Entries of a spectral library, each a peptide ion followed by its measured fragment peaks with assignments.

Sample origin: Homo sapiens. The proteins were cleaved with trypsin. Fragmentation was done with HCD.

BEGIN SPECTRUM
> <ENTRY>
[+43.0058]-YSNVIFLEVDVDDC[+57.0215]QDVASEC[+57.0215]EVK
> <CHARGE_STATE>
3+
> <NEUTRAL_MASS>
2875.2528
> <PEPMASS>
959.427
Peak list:
(147.113, 1873) [y(1)]  (159.091, 753)  (179.081, 3364) [a(1)]  (197.128, 741)
(200.139, 859)  (201.123, 1556) [int(EV-CO)]  (207.077, 3345) [b(1)]  (215.139, 1416) [int(LE-CO)]
(227.102, 1436)  (228.134, 1439)  (229.117, 849) [int(EV)]  (233.165, 757) [int(IF-CO)]
(234.144, 886)  (242.149, 1464)  (243.133, 2107) [int(LE)]  (246.181, 1504) [y(2)]
(261.158, 2126) [int(IF)]  (301.150, 1680) [int(SNV)]  (327.202, 859) [int(NVI)]  (343.162, 729) [int(QDV)]
(390.140, 2935) [b(3)-H2O]  (408.152, 4895) [b(3)]  (458.226, 1666)  (507.218, 10000) [b(4)]
(535.255, 2340) [y(4)]  (560.465, 2715)  (614.322, 1505)  (620.302, 4480) [b(5)]
(664.294, 1808) [y(5)]  (700.355, 824)  (717.375, 1367)  (751.327, 4207) [y(6)]
(767.371, 1887) [b(6)]  (782.391, 873)  (822.360, 8657) [y(7)]  (834.427, 740)
(880.452, 756) [b(7)]  (881.467, 863)  (921.435, 2625) [y(8)]  (1030.549, 1543)
(1036.456, 4092) [y(9)]  (1037.472, 2284)  (1038.493, 1737)  (1039.513, 1721)
(1045.549, 789)  (1093.548, 760)  (1116.558, 726)  (1117.573, 794)
(1147.514, 712)  (1164.544, 2062)  (1165.511, 1354)  (1203.614, 1494)
(1205.613, 1667)  (1209.613, 1509)  (1235.659, 757)  (1324.532, 1229) [y(11)]
(1349.669, 1826)  (1350.677, 2028)  (1439.576, 1565) [y(12)]  (1554.615, 2131) [y(13)]
(1555.596, 2771)  (1557.630, 724)  (1769.699, 2222)  (1868.762, 769)
END SPECTRUM
Confidence in the match: very strong, 99%